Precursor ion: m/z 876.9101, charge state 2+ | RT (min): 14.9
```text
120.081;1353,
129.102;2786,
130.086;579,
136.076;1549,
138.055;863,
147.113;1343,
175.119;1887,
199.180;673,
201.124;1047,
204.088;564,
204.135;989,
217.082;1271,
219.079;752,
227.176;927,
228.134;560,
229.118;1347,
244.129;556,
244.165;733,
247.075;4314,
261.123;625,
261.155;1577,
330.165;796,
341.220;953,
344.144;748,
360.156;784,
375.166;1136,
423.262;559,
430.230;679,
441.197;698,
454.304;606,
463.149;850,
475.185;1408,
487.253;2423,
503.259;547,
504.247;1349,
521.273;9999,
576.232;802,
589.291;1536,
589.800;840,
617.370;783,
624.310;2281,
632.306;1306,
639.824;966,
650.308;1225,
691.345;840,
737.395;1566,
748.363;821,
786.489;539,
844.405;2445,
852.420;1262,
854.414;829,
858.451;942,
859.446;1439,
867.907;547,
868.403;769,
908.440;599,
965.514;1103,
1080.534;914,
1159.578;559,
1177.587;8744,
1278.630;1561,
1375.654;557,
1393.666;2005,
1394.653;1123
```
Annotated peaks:
| m/z | ion |
|---|---|
| 129.102 | y1-H2O |
| 130.086 | y1-NH3 |
| 147.113 | y1 |
| 201.124 | internal DI-CO |
| 204.135 | y2 |
| 217.082 | internal DT |
| 219.079 | a2 |
| 229.118 | internal DI |
| 247.075 | b2 |
| 330.165 | internal IDT |
| 344.144 | internal DID |
| 360.156 | b3 |
| 430.230 | y4 |
| 441.197 | internal PDID |
| 475.185 | b4 |
| 487.253 | y5 |
| 576.232 | b5 |
| 589.291 | y11(2+) |
| 624.310 | y6 |
| 639.824 | y12(2+) |
| 691.345 | internal PDIDIH |
| 737.395 | y7 |
| 852.420 | y8 |
| 867.907 | prec-H2O(2+) |
| 868.403 | prec-NH3(2+) |
| 965.514 | y9 |
| 1080.534 | y10 |
| 1159.578 | y11-H2O |
| 1177.587 | y11 |
| 1278.630 | y12 |
| 1375.654 | y13-H2O |
| 1393.666 | y13 |
Leading candidate: MDIDTPDIDIHGPEGK
How sure: near certain
Elemental formula: C74H117N19O28S; Precursor mass error: +1.2 ppm; Cleavages seen: 13 of 15; Precursor neutral mass: 1751.806 Da; Order taken from the database: M1-D2, P13-E14

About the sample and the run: Sample details: strain: H9c2. The proteins had been digested by trypsin. Fragmentation technique: HCD.